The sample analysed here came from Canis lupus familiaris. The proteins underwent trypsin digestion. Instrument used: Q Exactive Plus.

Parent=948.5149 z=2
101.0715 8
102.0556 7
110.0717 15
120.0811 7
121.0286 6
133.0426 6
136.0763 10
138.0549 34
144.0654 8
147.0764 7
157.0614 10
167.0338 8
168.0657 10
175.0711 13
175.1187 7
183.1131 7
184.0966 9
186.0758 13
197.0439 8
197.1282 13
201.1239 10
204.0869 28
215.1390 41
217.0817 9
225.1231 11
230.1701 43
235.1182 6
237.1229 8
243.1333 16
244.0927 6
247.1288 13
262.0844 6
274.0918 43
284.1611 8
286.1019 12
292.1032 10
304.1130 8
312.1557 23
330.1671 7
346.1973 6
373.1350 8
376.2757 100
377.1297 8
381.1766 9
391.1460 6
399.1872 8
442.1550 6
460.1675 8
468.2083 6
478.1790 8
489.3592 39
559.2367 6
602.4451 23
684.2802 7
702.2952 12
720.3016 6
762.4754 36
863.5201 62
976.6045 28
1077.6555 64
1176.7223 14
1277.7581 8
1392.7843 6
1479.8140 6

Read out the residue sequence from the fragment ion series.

Converting the precursor at m/z 948.5149 (2+) to neutral mass gives 1895.015 Da.

y series (read from the C-terminus; start 19.018, water plus a proton):
y1 376.2757: +357.2579 = K(+229.16)
y2 489.3592: +113.0835 = L/I
y3 602.4451: +113.0859 = L/I
y4 762.4754: +160.0303 = C(+57.02)
y5 863.5201: +101.0447 = T
y6 976.6045: +113.0844 = L/I
y7 1077.6555: +101.0510 = T
y8 1176.7223: +99.0668 = V
y9 1277.7581: +101.0358 = T
y10 1392.7843: +115.0262 = D
y11 1479.8140: +87.0297 = S
Delta mass, final y ion to intact peptide (MH+): 416.21 = a gap that this step does not resolve

b series, reading in from the N-terminus, initial value a proton (1.007):
b2 243.1333: +242.1260 = perhaps E + L/I (order unknown)
b3 330.1671: +87.0338 = S
b 720.3016: +390.1345 = a gap that this step does not resolve

b 330.1671 plus y 1479.8140 differs from the neutral mass plus two protons by 87.05 = S

These singly charged ions give only part of the sequence: {242.1260}SSSDTVTLTC[+57.0215]LLK[+229.1629]. Any L could be I.

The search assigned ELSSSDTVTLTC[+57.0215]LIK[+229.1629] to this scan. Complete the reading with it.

242.1260 Da is EL, whose residues add up to 242.127.
Total: 1895.012 Da calculated, 1895.015 Da from the precursor.

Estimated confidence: almost certain
Fragment matches: 376.2757: y1; 489.3592: y2; 602.4451: y3; 762.4754: y4; 863.5201: y5; 976.6045: y6; 1077.6555: y7; 1176.7223: y8; 1277.7581: y9; 1392.7843: y10; 1479.8140: y11; 243.1333: b2; 330.1671: b3; 720.3016: b7; 225.1231: b2-H2O; 312.1557: b3-H2O; 399.1872: b4-H2O; 702.2952: b7-H2O; 102.0556: a1; 215.1390: a2; 147.0764: int. SS-CO; 157.0614: int. SS-H2O; 175.0711: int. SS; 183.1131: int. LS-H2O; 201.1239: int. LS; 217.0817: int. DT; 262.0844: int. TC[+57.0215]; 286.1019: int. SDT-H2O; 304.1130: int. SDT; 377.1297: int. SSSD; 391.1460: int. SSDT; 133.0426: C(cam) immonium; 230.1701: intact tag